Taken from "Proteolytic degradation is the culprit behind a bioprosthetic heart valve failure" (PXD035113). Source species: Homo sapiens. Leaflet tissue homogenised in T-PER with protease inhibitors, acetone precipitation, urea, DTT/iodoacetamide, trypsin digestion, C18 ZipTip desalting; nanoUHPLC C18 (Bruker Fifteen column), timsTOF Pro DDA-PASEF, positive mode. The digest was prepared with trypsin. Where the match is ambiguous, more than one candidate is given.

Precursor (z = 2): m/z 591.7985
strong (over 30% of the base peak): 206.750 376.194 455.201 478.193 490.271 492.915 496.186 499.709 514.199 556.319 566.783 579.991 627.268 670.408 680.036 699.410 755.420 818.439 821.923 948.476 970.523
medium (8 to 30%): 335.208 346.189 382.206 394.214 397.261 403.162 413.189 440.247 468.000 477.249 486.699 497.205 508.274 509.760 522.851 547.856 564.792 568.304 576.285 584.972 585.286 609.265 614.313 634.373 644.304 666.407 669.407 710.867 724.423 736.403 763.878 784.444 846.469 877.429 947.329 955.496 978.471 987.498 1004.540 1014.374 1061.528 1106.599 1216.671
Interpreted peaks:
335.208 → y6 2+
477.249 → y8-NH3 2+
496.186 → b4-H2O
514.199 → b4
556.319 → y5
609.265 → b5-H2O
627.268 → b5
669.407 → y6
784.444 → y7
970.523 → y8
Candidate: DPWDLPVGQR
Certainty: 90%
Share of listed intensity explained: 21%; Bonds covered: 4 of 9; Taxon: Homo sapiens; Observed mass: 1181.582 Da; Residues whose order the peaks leave open: D1-P2, P6-R10